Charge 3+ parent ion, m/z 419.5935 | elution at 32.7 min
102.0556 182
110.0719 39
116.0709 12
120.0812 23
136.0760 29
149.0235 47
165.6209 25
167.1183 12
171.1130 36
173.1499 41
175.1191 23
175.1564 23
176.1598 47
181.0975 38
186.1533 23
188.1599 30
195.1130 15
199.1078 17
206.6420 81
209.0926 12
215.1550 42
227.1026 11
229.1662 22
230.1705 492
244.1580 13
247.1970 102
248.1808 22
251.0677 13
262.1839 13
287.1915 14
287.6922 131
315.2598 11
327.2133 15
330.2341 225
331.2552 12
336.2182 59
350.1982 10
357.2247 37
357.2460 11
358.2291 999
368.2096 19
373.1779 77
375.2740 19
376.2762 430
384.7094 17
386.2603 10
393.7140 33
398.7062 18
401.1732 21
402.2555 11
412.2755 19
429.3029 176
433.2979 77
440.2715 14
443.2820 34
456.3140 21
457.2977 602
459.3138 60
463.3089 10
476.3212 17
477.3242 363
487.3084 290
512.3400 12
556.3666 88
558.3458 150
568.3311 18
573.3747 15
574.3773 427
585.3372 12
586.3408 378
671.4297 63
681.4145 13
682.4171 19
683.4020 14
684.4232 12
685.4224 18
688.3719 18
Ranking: {"[+229.1629]-QVEPPTK[+229.1629]": "98%"}
Modifications: a TMT 6/10/11-plex tag on the N-terminus and a TMT 6/10/11-plex tag on K7 | Formula: C51[13C]8H99N11[15N]2O16 | Monoisotopic mass: 1255.7542 Da | Precursor mass error: +3.6 ppm | Explained intensity: 76% | Backbone bonds with an ion: 6 of 6 | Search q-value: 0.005 | Taxon: Mus musculus | Stretches of unproven order: none
Fragment ions: 102.0556 = imm. E, 167.1183 = internal-PP-CO, 171.1130 = internal-PT-CO, 181.0975 = internal-PT-H2O, 195.1130 = internal-PP, 199.1078 = internal-PT, 209.0926 = internal-EP-H2O, 227.1026 = internal-EP, 230.1705 = whole tag, 287.6922 = y_3++, 327.2133 = y_4-H2O++, 330.2341 = a_1, 336.2182 = y_4++, 358.2291 = b_1, 376.2762 = y_1, 429.3029 = a_2, 440.2715 = b_2-NH3, 457.2977 = b_2, 459.3138 = y_2-H2O, 477.3242 = y_2, 556.3666 = y_3-H2O, 558.3458 = a_3, 568.3311 = b_3-H2O, 574.3773 = y_3, 586.3408 = b_3, 671.4297 = y_4

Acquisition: Material from Mus musculus was analysed. For digestion, trypsin was used. Instrument: Q Exactive HF.